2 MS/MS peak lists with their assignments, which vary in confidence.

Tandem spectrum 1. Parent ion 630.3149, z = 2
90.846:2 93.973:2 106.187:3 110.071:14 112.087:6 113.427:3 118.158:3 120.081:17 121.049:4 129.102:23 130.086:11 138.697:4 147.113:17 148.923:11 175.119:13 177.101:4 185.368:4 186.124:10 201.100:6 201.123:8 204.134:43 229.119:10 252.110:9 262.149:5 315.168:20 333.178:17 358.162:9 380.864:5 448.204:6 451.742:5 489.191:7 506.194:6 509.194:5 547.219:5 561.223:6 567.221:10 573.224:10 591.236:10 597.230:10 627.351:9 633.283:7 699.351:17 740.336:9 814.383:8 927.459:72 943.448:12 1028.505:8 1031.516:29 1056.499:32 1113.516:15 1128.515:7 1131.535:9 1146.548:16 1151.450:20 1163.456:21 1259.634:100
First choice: LDELRGQDEGK
Estimated confidence: 0.99
Not ruled out: none close
Elemental formula: C51H86N16O21 | Calculated monoisotopic mass: 1258.6153 Da | Bond coverage: 8 of 10
Fragment ions:
- y1, 147.113
- y2, 204.134
- y3, 333.178
- y4, 448.204
- y6, 633.283
- y8(2+), 451.742
- y9, 1031.516
- y10, 1146.548
- b2, 229.119
- b3, 358.162
- b5, 627.351
- b8, 927.459
- b9, 1056.499
- b10, 1113.516
- y1-H2O, 129.102
- y1-NH3, 130.086
- y2-H2O, 186.124
- y3-H2O, 315.168
- y10-H2O, 1128.515
- a2, 201.123
- a9, 1028.505
- p, 1259.634
- R-NH3 immonium, 112.087

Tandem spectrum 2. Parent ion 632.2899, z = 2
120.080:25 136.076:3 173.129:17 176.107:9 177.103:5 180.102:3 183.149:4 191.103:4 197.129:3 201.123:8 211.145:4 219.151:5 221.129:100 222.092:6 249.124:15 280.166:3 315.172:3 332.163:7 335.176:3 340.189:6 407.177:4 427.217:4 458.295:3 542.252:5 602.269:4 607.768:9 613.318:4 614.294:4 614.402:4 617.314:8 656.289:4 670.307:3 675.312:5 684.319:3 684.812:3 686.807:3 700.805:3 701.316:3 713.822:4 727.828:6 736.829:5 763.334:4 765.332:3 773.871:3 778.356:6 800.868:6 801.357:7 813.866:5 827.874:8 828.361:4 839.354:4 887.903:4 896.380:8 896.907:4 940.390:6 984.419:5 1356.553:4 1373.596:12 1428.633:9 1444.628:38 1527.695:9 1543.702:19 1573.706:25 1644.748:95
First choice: no peptide assigned

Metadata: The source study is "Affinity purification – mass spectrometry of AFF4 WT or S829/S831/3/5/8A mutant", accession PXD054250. organism=Homo sapiens. Protease: trypsin. The peptides were measured on Orbitrap Fusion Lumos. Fragments with a clear isotope pattern were recalculated as singly charged ions.